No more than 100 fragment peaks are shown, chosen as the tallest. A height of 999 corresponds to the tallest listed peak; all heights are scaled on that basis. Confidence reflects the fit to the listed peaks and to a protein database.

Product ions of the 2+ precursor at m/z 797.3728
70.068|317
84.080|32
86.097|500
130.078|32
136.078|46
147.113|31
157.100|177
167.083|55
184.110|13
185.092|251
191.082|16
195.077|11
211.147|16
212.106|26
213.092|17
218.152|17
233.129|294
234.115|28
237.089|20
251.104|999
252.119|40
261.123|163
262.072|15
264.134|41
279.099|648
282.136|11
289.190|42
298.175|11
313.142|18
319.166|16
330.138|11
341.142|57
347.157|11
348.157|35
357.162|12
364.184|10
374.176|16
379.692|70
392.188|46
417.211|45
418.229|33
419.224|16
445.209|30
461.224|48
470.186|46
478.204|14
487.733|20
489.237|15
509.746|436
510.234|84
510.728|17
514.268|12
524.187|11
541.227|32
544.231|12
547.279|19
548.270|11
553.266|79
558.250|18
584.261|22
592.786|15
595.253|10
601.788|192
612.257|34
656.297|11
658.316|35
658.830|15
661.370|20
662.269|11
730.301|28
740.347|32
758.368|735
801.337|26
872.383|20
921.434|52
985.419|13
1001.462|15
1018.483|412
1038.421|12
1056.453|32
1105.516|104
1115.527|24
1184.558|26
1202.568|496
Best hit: DYIPSPYPNEEAAK
Reliability: confident
Modifications: none
Chemical formula: C72H104N16O25
Monoisotopic mass: 1592.7359 Da
Error: -3.0 ppm
Bonds covered: 11 of 13
Taxon: Apis mellifera
Specificity: one end was not made by the enzyme
Order not shown by the fragments: D1-Y2, P8-N9
Annotation:
ion	m/z
y1	147.113
y2	218.152
y3	289.190
y4	418.229
y5	547.279
y7	758.368
y7++	379.692
y8	921.434
y8++	461.224
y9	1018.483
y9++	509.746
y10	1105.516
y10++	553.266
y11	1202.568
y11++	601.788
y12++	658.316
b2	279.099
b3	392.188
b4	489.237
y7-H2O	740.347
y9-NH3	1001.462
y11-H2O	1184.558
y11-H2O++	592.786
b3-H2O	374.176
b5-H2O	558.250
a2	251.104
a3	364.184
int. PS-CO	157.100
int. PS-H2O	167.083
int. PN-CO	184.110
int. PS	185.092
int. IP	211.147
int. PN	212.106
int. PY-CO	233.129
int. PY	261.123
int. IPS	298.175
int. PNE	341.142
int. SPY	348.157
int. PSPY	445.209
int. PNEE	470.186
int. PNEEA	541.227
int. PNEEAA	612.257
int. PSPYPN	656.297
int. PYPNEE	730.301
imm K-NH3	84.080
imm L/I	86.097
imm Y	136.078

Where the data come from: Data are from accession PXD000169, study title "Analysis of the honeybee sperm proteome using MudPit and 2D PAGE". Origin (species): Apis mellifera. Experimental condition: material: sperm; time: adult male, 2-3 weeks after emergence; method: MudPIT, strong cation exchange then C18, Agilent QTOF. Proteins were digested with trypsin.